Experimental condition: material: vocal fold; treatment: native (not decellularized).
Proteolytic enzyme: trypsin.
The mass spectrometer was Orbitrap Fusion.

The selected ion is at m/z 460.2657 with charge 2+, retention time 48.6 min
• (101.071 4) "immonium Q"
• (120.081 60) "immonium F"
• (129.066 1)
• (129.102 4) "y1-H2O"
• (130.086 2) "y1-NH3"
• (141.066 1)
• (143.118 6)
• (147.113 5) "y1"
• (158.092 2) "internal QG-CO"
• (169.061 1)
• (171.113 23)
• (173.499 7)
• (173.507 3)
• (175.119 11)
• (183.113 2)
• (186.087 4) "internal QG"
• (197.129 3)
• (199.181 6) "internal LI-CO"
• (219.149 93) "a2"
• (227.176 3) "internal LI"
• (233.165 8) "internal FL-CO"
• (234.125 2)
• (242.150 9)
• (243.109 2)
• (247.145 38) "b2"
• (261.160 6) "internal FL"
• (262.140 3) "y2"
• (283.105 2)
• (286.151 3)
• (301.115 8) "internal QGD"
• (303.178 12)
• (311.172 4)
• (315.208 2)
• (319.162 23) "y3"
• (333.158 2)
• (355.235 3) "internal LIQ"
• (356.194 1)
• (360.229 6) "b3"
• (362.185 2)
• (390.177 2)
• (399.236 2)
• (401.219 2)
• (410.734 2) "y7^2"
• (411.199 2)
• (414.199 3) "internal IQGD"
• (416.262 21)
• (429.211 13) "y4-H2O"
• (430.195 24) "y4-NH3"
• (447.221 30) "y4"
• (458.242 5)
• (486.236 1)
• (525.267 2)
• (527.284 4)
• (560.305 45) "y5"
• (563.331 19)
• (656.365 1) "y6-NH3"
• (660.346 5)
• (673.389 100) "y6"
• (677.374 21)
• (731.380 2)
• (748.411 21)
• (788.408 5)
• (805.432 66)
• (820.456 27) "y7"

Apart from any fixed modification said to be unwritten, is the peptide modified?
The answer is no.

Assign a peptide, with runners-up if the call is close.
VFLIQGDK
How sure: 0.99
Also possible: -
Probable second peptide in the scan: IGANFLQR [z=2] - b2 171.11, y1 175.12, b3 242.15, y2 303.18, b4 356.19, y3 416.26, y4 563.33, y5 677.37, y6 748.41, y7 805.43